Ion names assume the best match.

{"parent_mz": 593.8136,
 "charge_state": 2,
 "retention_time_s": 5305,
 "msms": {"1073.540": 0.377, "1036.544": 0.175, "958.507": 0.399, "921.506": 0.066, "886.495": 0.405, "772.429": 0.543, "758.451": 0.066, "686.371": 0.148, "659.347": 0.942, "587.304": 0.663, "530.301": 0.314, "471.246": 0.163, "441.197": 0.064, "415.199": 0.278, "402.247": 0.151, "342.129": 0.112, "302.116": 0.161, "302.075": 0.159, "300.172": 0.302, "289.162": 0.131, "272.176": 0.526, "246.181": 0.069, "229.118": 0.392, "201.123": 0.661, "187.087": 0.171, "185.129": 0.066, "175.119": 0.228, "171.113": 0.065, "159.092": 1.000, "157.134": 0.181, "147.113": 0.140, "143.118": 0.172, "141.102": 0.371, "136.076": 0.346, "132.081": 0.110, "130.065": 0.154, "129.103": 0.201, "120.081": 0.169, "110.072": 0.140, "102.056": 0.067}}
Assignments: 175.119 [y1]; 289.162 [y2]; 402.247 [y3]; 530.301 [y4]; 659.347 [y5]; 772.429 [y6]; 958.507 [y7]; 1073.540 [y8]; 229.118 [b2]; 415.199 [b3]; 471.246 [y7-NH3^2+]; 201.123 [a2]; 272.176 [internal WL-CO]; 300.172 [internal WL]; 302.116 [internal DW]; 102.056 [E immonium]; 159.092 [W immonium]
Possible peptides:
- IDWLEQLNR, very strong
Chemical formula: C53H83N15O16
Explained intensity: 61%
Bonds covered: 8 of 8
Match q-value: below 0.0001
From protein: Inorganic pyrophosphatase TTM2 (TTM2, Q9C664)
Residues: 365-373
Taxon: Arabidopsis thaliana
Residues whose order the peaks leave open: none

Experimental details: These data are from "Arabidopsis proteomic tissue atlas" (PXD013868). Species sampled: Arabidopsis thaliana. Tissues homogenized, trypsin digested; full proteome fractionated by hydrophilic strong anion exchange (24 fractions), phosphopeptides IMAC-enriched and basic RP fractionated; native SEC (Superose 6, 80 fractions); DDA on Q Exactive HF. Sample conditions: strain: Columbia-0; genotype: wild type. Digestion of the proteins employed trypsin. The peptide ions were fragmented by HCD; the mass spectrometer was Q Exactive HF.